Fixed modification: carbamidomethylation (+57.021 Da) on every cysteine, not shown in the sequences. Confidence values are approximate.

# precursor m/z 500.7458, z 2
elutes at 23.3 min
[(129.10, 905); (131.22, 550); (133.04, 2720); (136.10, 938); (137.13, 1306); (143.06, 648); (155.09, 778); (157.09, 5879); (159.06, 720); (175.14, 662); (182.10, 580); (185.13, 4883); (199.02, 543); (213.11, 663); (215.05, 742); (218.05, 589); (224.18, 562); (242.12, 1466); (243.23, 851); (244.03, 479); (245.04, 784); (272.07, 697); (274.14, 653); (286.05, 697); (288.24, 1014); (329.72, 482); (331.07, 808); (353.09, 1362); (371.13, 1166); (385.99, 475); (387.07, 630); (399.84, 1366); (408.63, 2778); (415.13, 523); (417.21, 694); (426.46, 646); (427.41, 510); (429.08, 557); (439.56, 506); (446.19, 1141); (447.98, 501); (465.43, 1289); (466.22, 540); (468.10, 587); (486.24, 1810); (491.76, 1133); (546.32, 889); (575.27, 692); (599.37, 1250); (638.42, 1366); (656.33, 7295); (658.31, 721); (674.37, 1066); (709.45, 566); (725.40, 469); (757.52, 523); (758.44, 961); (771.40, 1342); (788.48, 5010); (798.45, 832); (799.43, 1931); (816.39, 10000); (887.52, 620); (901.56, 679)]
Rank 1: ALCGLDESK(+8)
Probability correct: 99%
Other contenders: none
Formula: C34[13C]6H69N9[15N]2O16S; Calculated monoisotopic mass: 999.4786 Da; Share of listed intensity explained: 55%; Backbone bonds with an ion: 8 of 8; Protein's organism: Homo sapiens; Precursor neutral mass: 999.477 Da; Stretches of unproven order: none
Interpreted peaks: 816.39 -> y7; 656.33 -> y6; 157.09 -> a2; 185.13 -> b2; 408.63 -> y7++; 799.43 -> y7-NH3; 486.24 -> y4; 242.12 -> y2; 399.84 -> y7-H2O++; 638.42 -> y6-H2O; 137.13 -> y1-H2O; 465.43 -> y8++; 599.37 -> y5; 371.13 -> y3; 491.76 -> parent-H2O++; 798.45 -> y7-H2O; 155.09 -> y1; 224.18 -> y2-H2O

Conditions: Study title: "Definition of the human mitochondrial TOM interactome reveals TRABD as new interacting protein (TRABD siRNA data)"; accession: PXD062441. The origin of the sample is Homo sapiens. Proteolysis was carried out with trypsin. The measurements used Orbitrap Ascend as the mass spectrometer and HCD for fragmentation. Fragment masses are of low resolution, good to about 0.5 m/z.